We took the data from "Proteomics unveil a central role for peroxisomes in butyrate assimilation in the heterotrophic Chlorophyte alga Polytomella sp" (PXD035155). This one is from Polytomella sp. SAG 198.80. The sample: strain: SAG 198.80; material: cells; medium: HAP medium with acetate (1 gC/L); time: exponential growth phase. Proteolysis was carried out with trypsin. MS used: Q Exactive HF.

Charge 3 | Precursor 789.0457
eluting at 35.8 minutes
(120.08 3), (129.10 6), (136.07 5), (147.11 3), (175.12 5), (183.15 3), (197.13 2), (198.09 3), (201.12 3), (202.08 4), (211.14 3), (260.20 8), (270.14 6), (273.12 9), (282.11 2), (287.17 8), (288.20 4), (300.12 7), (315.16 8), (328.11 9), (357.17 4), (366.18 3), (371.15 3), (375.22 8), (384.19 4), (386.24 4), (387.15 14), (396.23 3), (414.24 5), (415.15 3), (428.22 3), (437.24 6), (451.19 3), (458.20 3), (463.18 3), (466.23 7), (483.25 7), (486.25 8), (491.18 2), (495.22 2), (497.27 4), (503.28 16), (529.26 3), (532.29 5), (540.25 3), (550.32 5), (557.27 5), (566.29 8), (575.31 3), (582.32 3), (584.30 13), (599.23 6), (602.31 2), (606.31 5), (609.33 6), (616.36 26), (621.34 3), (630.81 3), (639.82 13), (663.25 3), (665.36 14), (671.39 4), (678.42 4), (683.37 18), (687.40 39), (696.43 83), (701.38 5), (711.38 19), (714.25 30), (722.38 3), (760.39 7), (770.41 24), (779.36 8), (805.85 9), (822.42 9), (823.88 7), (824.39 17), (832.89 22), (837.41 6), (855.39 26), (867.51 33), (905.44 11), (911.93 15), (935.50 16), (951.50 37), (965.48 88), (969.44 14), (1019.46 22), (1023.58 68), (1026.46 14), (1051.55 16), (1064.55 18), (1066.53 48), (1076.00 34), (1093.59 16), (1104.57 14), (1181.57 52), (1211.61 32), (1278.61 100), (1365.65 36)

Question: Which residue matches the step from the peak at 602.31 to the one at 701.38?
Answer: The spacing of 99.07 matches valine (V), whose residue mass is 99.07.

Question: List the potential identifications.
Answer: GTGVVTSVPSDSPDDYTALQDLK (99%)

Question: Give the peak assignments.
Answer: y(1)-H2O (129.10), immonium Y (136.07), y(1) (147.11), b(3)-H2O (198.09), y(2) (260.20), int(PSD-H2O) (282.11), a(4) (287.17), int(PSD) (300.12), b(4) (315.16), int(PDD) (328.11), y(3) (375.22), a(5) (386.24), int(PSDS) (387.15), b(5)-H2O (396.23), b(5) (414.24), int(DSPD) (415.15), int(ALQD) (428.22), y(4)-NH3 (486.25), int(PDDY) (491.18), b(6)-H2O (497.27), y(4) (503.28), b(7)-H2O (584.30), int(PSDSPD) (599.23), b(7) (602.31), y(5) (616.36), y(11)-H2O++ (630.81), y(11)++ (639.82), b(8)-H2O (683.37), y(6) (687.40), b(8) (701.38), y(15)-H2O++ (823.88), y(15)++ (832.89), y(8) (951.50), y(9) (1066.53), y(10) (1181.57), y(11) (1278.61), y(12) (1365.65)

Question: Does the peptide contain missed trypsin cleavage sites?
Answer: None present.

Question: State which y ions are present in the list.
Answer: y1, y2, y3, y4, y5, y6, y8, y9, y10, y11, y12 and y15.